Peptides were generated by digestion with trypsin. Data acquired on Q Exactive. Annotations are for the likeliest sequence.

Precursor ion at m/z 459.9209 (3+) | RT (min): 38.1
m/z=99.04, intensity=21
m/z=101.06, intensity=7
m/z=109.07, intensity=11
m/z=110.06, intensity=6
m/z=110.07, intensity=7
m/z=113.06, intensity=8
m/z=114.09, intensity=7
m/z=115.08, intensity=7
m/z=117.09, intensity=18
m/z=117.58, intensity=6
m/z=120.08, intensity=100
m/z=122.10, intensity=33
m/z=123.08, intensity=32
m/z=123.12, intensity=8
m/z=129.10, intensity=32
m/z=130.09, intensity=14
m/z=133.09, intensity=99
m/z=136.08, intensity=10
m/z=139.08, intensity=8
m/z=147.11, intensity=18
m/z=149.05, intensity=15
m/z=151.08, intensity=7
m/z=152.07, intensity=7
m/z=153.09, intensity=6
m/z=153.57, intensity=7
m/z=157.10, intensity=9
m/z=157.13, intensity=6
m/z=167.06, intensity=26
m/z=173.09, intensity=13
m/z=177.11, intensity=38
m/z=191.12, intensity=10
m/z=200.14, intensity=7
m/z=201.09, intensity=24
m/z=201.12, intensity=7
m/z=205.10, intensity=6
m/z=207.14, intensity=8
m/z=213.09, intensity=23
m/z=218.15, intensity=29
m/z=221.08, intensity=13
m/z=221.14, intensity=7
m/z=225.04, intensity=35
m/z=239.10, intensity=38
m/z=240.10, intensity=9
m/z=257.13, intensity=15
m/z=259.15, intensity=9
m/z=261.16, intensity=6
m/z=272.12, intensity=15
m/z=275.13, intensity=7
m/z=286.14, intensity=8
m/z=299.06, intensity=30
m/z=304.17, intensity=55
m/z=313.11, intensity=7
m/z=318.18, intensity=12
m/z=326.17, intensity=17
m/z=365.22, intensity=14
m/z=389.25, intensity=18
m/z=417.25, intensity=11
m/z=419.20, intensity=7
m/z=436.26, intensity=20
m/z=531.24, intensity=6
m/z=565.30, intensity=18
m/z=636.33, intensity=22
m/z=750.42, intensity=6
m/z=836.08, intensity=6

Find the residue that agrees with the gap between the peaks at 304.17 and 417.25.
Gap 113.08: leucine or isoleucine (L/I), residue mass 113.08.

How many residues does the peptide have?
The peptide is 13 residues long.

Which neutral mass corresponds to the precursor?
Computed: 1376.741 Da. Method: (m/z − 1.00728) × 3.

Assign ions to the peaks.
mz,ion
120.08,immonium F
129.10,a2
130.09,y1-NH3
147.11,y1
157.10,b2
200.14,y2-H2O
201.12,y2-NH3
218.15,y2
272.12,int. AEA
304.17,b3
318.18,int. GFL
326.17,int. LPD
365.22,y3
389.25,a4
417.25,b4
419.20,int. AEAF
436.26,y4
565.30,y5
636.33,y6

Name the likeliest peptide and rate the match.
VGFLPDIAEAFAK
Match probability: 99%

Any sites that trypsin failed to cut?
Missed sites: 0.

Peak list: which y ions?
y1, y2, y3, y4, y5 and y6.

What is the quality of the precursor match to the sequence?
+5.0 ppm, based on a calculated m/z of 459.9186.

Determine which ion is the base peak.
m/z 120.08 corresponds to immonium F, i.e. the immonium ion of phenylalanine.